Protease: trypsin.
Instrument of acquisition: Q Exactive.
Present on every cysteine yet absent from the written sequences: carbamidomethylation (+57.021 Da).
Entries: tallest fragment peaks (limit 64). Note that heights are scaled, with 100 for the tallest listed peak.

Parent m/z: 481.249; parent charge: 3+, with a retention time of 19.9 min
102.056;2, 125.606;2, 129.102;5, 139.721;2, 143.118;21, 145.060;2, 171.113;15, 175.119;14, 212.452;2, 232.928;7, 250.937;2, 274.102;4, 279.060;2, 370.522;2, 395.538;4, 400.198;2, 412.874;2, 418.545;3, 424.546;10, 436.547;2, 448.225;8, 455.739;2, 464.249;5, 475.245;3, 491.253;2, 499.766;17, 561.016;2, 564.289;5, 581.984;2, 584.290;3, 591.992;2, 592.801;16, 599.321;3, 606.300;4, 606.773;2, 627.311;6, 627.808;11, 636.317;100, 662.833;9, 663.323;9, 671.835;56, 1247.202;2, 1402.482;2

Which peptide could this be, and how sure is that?
VASGEAKAEHMRR, high, 99%

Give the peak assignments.
102.056 = Imm-E, 143.118 = a2, 145.060 = int. SG, 171.113 = b2, 175.119 = y1, 274.102 = int. SGE, 395.538 = y10+++, 400.198 = y6++, 424.546 = y11+++, 448.225 = y12+++, 455.739 = y7-NH3++, 464.249 = y7++, 475.245 = p-H2O+++, 491.253 = y8-NH3++, 499.766 = y8++, 564.289 = y9++, 584.290 = y10-NH3++, 592.801 = y10++, 599.321 = y4, 627.311 = y11-H2O++, 627.808 = y11-NH3++, 636.317 = y11++, 662.833 = y12-H2O++, 663.323 = y12-NH3++, 671.835 = y12++